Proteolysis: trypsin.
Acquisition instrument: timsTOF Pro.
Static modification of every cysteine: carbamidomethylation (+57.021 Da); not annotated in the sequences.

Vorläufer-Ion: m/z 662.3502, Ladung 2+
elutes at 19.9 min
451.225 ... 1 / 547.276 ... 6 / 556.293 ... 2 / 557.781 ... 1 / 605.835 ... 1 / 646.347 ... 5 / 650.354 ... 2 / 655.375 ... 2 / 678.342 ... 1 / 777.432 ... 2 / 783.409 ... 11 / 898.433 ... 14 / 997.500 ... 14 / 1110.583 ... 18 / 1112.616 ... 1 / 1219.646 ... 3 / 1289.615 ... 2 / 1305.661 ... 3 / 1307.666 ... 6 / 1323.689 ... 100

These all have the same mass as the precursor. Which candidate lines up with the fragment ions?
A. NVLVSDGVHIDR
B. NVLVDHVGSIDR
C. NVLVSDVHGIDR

Choice B, NVLVDHVGSIDR. Match counts for b and y ions: 3 for A, 6 for B and 3 for C.

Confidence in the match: 99%
Peak identities:
451.225  internal VDHV
547.276  y5
646.347  y6
783.409  y7
898.433  y8
997.500  y9
1110.583  y10
1323.689  prec